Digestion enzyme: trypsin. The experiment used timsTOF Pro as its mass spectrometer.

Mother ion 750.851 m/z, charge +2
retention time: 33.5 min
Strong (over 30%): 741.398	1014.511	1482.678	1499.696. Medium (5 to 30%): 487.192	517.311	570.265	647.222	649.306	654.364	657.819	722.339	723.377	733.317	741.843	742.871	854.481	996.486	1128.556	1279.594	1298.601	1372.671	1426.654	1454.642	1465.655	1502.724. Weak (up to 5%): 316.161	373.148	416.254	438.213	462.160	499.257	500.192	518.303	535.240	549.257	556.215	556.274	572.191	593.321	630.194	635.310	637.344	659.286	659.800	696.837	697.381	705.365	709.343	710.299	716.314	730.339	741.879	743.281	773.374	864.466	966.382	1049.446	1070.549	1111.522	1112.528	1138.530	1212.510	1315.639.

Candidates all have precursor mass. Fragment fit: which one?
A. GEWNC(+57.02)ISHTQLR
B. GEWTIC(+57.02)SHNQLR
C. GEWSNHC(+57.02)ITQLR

It's A: GEWNC(+57.02)ISHTQLR.

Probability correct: 99%
Peak assignments:
741.398: y6
1014.511: y8
1128.556: y9
657.819: y10²⁺
654.364: y5
854.481: y7
649.306: y10-NH3²⁺
517.311: y4
741.843: precursor-H2O²⁺
487.192: b4
647.222: b5
1426.654: y11-NH3
722.339: y11²⁺
373.148: b3
630.194: b5-NH3
966.382: b8-H2O
637.344: y5-NH3
743.281: b6-NH3
1111.522: y9-NH3